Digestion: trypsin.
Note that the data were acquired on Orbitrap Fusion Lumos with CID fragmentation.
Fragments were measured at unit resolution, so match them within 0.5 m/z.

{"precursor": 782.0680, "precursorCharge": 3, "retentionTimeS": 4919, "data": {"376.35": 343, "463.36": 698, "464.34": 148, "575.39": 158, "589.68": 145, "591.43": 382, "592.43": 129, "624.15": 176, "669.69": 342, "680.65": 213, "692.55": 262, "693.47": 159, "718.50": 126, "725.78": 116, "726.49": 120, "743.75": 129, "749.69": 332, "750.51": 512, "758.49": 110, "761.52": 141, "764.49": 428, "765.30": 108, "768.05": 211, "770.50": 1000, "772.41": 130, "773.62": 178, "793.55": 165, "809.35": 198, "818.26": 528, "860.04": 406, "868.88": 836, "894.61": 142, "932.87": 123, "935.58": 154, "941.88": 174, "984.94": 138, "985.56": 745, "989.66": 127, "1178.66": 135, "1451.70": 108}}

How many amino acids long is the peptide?
Peptide length = 16 residues.

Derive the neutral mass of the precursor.
The m/z less the proton mass (1.00728), all multiplied by 3, is 2343.182 Da.

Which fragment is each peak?
376.35 [y1 +K[+229.1629]] | 463.36 [y2 +S] | 591.43 [y3 +Q] | 692.55 [y4 +T] | 793.55 [y5 +T] | 894.61 [y6 +T] | 935.58 [b6] | 589.68 [b8++ +NQ] | 669.69 [b9++ +C[+57.0215]] | 725.78 [b10++ +L] | 941.88 [b14++] | 989.66 [y7-H2O] | 575.39 [y8-H2O++] | 464.34 [y2 iso1] | 592.43 [y3 iso1]

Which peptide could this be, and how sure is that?
* [+229.1629]-EGYNELNQC[+57.0215]LTTTQSK[+229.1629] [99%]

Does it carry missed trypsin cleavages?
No missed sites.

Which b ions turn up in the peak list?
b6, b8, b9, b10 and b14.

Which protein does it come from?
Zinc finger protein 431 (ZNF431, Q8TF32), residues 159 to 174.

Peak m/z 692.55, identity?
mz=692.55; ion=y4; description=the last 4 residues (TQSK), charge 1+